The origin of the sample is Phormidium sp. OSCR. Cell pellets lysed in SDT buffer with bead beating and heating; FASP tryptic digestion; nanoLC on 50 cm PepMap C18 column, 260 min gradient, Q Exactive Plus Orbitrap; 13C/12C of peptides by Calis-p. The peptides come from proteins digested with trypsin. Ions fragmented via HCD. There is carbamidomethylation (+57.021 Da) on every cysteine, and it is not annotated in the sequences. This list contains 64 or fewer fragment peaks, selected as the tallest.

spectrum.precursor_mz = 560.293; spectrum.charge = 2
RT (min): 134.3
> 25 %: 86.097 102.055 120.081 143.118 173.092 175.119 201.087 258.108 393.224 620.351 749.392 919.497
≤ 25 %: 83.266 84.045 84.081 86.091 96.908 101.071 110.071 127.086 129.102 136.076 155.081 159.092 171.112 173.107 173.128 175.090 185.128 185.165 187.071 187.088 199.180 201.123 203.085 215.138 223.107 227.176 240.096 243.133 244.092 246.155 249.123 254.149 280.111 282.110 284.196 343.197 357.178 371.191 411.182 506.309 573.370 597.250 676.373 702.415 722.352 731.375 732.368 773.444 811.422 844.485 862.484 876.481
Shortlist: {"AEGLENIFAR": "99%"}
Modified residues: none
Theoretical neutral mass: 1118.5720 Da
Backbone bonds with an ion: 8 of 9
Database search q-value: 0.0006
Residues whose order the peaks leave open: A1-E2
Annotation:
mz,ion
84.045,imm. E-H2O
86.097,imm. L/I
102.055,imm. E
120.081,imm. F
143.118,internal-GL-CO
171.112,internal-GL
173.092,a2
175.119,y1
187.071,internal-EG
201.087,b2
215.138,internal-LE-CO
240.096,b3-H2O
243.133,internal-LE
244.092,internal-EN
246.155,y2
258.108,b3
343.197,a4
357.178,internal-LEN
371.191,b4
393.224,y3
506.309,y4
597.250,b6-NH3
620.351,y5
731.375,y6-H2O
732.368,y6-NH3
749.392,y6
862.484,y7
919.497,y8